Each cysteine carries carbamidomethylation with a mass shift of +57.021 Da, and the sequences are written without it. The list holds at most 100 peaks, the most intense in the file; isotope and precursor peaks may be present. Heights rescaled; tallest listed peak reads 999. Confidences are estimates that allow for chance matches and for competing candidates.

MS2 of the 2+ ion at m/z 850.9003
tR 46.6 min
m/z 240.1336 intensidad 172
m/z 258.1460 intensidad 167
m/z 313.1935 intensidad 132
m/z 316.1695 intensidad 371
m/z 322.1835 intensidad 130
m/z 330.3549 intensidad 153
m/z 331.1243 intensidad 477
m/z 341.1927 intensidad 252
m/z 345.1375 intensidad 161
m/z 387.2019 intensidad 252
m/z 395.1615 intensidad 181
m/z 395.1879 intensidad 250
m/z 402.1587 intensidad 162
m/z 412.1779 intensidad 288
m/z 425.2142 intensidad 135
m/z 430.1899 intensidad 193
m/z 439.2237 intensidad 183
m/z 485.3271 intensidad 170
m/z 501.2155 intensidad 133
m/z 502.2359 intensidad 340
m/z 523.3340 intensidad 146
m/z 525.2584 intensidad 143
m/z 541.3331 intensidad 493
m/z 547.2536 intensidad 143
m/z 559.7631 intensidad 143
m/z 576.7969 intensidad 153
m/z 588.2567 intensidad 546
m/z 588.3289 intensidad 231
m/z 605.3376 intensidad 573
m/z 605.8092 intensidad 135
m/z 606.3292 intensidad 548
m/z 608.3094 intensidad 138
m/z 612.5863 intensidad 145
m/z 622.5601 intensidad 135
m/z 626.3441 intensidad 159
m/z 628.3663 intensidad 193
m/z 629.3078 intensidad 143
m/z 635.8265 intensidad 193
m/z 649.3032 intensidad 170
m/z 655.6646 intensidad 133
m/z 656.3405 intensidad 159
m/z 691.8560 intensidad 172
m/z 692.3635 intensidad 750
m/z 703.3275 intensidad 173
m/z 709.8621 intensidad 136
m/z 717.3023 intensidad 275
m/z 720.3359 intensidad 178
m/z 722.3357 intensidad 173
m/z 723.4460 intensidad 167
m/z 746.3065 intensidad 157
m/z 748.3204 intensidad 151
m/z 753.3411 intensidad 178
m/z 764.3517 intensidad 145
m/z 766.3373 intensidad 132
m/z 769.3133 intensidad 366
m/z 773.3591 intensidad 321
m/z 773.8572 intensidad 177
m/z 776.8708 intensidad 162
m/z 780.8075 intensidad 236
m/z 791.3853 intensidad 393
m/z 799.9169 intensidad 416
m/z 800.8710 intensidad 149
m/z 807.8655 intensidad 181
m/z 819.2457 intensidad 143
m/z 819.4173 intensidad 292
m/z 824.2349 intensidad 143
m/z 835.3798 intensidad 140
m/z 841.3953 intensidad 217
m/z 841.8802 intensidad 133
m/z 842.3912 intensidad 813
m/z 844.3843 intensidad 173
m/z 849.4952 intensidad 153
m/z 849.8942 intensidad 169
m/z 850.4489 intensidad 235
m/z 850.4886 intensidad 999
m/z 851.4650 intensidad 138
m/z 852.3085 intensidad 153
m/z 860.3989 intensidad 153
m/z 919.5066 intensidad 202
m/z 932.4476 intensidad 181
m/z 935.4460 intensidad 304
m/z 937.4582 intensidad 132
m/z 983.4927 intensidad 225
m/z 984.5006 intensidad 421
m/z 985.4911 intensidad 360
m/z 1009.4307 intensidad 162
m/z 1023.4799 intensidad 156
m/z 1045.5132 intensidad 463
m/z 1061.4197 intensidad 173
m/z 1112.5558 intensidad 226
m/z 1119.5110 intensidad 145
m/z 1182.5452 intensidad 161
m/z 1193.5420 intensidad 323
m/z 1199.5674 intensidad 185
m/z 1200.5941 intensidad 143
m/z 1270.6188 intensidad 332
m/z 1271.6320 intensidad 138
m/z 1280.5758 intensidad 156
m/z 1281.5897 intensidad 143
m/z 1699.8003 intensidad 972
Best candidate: GVTYSGNSDQSPLTM[Oxidation]K
Est. probability: 0.90
Elemental formula: C70H113N19O28S
Monoisotopic mass: 1699.7723 Da
Precursor mass error: +8.1 ppm
Share of listed intensity explained: 22%
Backbone bonds with an ion: 6 of 15
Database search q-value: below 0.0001
Source protein: S-adenosyl-L-methionine-dependent tRNA 4-demethylwyosine synthase (tyw1, O59761)
Labelled peaks: 605.3376 -> y(5), 692.3635 -> y(6), 935.4460 -> y(8), 1193.5420 -> y(11), 1280.5758 -> y(12), 722.3357 -> y(13)++, 258.1460 -> b(3), 766.3373 -> b(8), 1009.4307 -> b(10), 541.3331 -> y(5)-CH4SO, 628.3663 -> y(6)-CH4SO, 1119.5110 -> y(10)-NH3, 559.7631 -> y(10)-H2O++, 240.1336 -> b(3)-H2O, 547.2536 -> b(6)-H2O, 748.3204 -> b(8)-H2O, 841.8802 -> p-H2O++, 842.3912 -> p-NH3++, 1281.5897 -> y(12) iso1

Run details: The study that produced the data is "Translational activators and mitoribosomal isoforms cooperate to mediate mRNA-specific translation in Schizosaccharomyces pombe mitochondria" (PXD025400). The sample under study is from Schizosaccharomyces pombe 927. Experimental condition: material: mitochondria; extract: anti-cMyc immunoprecipitate. Protease: trypsin. Tandem mass spectra were obtained on timsTOF Pro.